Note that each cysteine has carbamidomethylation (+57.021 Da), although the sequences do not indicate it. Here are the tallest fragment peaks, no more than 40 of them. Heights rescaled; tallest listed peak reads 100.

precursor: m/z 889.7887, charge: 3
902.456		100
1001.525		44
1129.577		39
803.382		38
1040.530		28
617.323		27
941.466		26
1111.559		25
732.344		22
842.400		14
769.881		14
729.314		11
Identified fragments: y8 902.46, y9 1001.53, y10 1129.58, y7 803.38, b9 1040.53, y5 617.32, b8 941.47, b10 1111.56, y6 732.34, b7 842.40, b15^2 769.88, b6 729.31
Putative peptide: LADEHYLVVANAGNAQVVADALEER (0.90)
PTMs: none
Formula: C115H183N33O40
Calculated mass: 2666.3300 Da
Precursor error: +5.3 ppm
Bonds covered: 11 of 24
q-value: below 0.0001
Protein: Aminomethyltransferase (gcvT, A0A9R0U761)
Species: Amycolatopsis mediterranei

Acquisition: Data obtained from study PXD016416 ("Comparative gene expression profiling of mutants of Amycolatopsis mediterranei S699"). Sample source (organism): Amycolatopsis mediterranei S699. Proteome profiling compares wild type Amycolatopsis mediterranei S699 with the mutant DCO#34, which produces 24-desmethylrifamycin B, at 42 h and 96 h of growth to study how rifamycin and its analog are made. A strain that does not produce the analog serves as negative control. Recorded for this sample: material: cells. The enzyme used for digestion was trypsin. The experiment used Q Exactive as its mass spectrometer.